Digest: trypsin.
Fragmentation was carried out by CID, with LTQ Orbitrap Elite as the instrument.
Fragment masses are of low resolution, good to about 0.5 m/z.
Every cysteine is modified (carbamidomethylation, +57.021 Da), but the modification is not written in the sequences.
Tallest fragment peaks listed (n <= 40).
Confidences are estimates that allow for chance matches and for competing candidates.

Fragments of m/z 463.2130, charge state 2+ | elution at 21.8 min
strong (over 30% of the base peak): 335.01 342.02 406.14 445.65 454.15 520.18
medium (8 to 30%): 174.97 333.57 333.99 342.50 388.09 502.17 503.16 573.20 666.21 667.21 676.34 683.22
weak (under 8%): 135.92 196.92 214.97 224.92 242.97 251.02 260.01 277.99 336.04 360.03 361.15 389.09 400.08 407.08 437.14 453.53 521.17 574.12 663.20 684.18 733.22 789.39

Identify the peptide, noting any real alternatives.
ELYNACR (0.95)

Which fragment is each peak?
454.15 precursor-H2O++
520.18 y4
406.14 y3 or b3
335.01 y2
342.02 y5++
573.20 b5-H2O
683.22 y5
388.09 b3-H2O or y3-H2O
502.17 b4-H2O
666.21 y5-NH3
174.97 y1
521.17 y4 isotope
242.97 b2
733.22 b6-H2O
135.92 immonium Y
684.18 y5 isotope

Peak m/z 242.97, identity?
m/z 242.97 represents b2, namely the first 2 residues (EL), charge 1+.

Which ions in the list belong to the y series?
y1, y2, y4 and y5.

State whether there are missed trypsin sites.
No site was missed.

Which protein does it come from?
Putative Xaa-Pro dipeptidase (CUJ84_Chr003356, A0A2K9Z636, Rhizobium leguminosarum), residues 267 to 273; the same sequence is also encoded elsewhere (other genes: 15).